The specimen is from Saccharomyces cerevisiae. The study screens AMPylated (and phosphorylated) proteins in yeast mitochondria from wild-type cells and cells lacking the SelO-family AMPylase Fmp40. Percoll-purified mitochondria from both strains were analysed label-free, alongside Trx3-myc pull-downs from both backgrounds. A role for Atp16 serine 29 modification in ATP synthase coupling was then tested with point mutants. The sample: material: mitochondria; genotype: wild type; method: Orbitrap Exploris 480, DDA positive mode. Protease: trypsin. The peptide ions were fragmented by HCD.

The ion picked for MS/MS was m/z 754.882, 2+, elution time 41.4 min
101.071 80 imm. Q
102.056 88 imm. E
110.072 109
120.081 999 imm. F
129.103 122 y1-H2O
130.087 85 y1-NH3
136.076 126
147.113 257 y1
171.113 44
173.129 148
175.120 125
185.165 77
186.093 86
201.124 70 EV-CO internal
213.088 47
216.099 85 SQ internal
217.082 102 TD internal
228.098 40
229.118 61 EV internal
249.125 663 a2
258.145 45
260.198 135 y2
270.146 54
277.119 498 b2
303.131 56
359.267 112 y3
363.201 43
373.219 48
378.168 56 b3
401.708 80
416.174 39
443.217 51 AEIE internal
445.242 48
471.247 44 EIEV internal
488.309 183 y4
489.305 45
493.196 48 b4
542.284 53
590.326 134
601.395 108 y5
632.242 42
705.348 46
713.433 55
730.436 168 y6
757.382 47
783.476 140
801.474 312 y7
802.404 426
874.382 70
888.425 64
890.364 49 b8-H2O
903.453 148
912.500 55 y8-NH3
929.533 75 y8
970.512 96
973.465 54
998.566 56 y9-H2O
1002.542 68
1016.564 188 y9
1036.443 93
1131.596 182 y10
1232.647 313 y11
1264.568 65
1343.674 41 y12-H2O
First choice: FETDSQAEIEVIK - 99%
PTMs: none; Elemental formula: C66H105N15O25; Explained intensity: 65%; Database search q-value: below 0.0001; Organism: Saccharomyces cerevisiae; Observed mass: 1507.749 Da; Order not shown by the fragments: F1-E2